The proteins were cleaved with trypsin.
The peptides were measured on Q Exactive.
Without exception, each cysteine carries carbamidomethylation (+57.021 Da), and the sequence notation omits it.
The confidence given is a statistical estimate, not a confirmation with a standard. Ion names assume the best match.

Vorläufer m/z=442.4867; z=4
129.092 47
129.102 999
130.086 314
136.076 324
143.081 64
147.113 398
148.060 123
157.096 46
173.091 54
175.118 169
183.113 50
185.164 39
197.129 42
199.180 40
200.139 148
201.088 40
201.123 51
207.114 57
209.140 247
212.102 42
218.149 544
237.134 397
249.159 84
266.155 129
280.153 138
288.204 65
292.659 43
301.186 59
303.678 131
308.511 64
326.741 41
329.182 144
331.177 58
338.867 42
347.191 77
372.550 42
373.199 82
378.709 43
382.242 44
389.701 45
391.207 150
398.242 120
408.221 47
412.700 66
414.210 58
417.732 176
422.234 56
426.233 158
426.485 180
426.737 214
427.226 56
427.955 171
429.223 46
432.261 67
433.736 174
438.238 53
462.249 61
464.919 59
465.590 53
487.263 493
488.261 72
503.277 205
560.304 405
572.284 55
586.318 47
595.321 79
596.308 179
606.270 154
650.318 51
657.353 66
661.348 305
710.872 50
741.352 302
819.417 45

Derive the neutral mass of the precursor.
Applying (m/z − 1.00728) × 4 yields 1765.918 Da.

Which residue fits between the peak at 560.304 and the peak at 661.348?
Measured gap 101.044 versus residue mass 101.048: a match to threonine (T).

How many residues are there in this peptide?
A total of 17 residues.

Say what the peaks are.
y1 +K at 147.113; y2 +A at 218.149; y3 +E at 347.191; y5 +GV at 503.277; y6 +G at 560.304; y7 +T at 661.348; y7++ at 331.177; y9 +GT at 819.417; y12++ +PM[Oxidation]K at 596.308; y16++++ at 408.221; b2 +HV at 237.134; b14++ at 710.872; y1-H2O at 129.102; y1-NH3 at 130.086; y2-H2O at 200.139; y2-NH3 at 201.123; y3-H2O at 329.182; b5-NH3++ at 280.153; a2 at 209.140; precursor-CH4SO++++ at 426.485; precursor-CH4SO++++ 13C at 426.737

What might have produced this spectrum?
HVKPNPM[Oxidation]KGTTGGVEAK - 0.99